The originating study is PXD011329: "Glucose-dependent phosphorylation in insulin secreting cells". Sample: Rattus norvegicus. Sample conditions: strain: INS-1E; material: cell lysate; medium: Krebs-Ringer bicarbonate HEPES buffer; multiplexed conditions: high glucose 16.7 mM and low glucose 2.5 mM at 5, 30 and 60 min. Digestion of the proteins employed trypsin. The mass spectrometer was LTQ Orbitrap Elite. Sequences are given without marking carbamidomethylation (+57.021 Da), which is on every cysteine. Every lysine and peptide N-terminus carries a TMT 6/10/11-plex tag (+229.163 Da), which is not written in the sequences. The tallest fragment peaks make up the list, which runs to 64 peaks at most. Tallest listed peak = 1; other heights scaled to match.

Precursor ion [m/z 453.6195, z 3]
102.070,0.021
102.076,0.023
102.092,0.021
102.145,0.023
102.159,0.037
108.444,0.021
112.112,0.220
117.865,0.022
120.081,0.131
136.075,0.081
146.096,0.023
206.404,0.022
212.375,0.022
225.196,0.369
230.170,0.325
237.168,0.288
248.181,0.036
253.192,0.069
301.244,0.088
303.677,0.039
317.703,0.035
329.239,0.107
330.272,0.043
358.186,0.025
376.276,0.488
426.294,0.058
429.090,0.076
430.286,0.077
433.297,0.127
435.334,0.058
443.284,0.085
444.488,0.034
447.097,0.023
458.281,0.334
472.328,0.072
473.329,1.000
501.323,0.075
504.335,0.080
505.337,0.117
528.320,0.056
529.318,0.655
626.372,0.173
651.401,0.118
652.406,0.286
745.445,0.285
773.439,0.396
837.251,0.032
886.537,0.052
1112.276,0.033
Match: VEAPFIPK (99%)
Modified residues: only the fixed ones
Precursor error: -0.6 ppm
Intensity explained: 64%
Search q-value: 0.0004
Observed mass: 1357.837 Da
Identified fragments:
102.070,0.021 ?
102.076,0.023 ?
102.092,0.021 ?
102.145,0.023 ?
102.159,0.037 ?
108.444,0.021 ?
112.112,0.220 ?
117.865,0.022 ?
120.081,0.131 F immonium
136.075,0.081 ?
146.096,0.023 ?
206.404,0.022 ?
212.375,0.022 ?
225.196,0.369 ?
230.170,0.325 intact tag
237.168,0.288 y(2)²⁺
248.181,0.036 ?
253.192,0.069 ?
301.244,0.088 a(1)
303.677,0.039 ?
317.703,0.035 ?
329.239,0.107 b(1)
330.272,0.043 ?
358.186,0.025 ?
376.276,0.488 y(1)
426.294,0.058 ?
429.090,0.076 ?
430.286,0.077 a(2)
433.297,0.127 ?
435.334,0.058 ?
443.284,0.085 ?
444.488,0.034 ?
447.097,0.023 ?
458.281,0.334 b(2)
472.328,0.072 ?
473.329,1.000 y(2)
501.323,0.075 a(3)
504.335,0.080 ?
505.337,0.117 ?
528.320,0.056 ?
529.318,0.655 b(3)
626.372,0.173 b(4)
651.401,0.118 ?
652.406,0.286 ?
745.445,0.285 a(5)
773.439,0.396 b(5)
837.251,0.032 ?
886.537,0.052 ?
1112.276,0.033 ?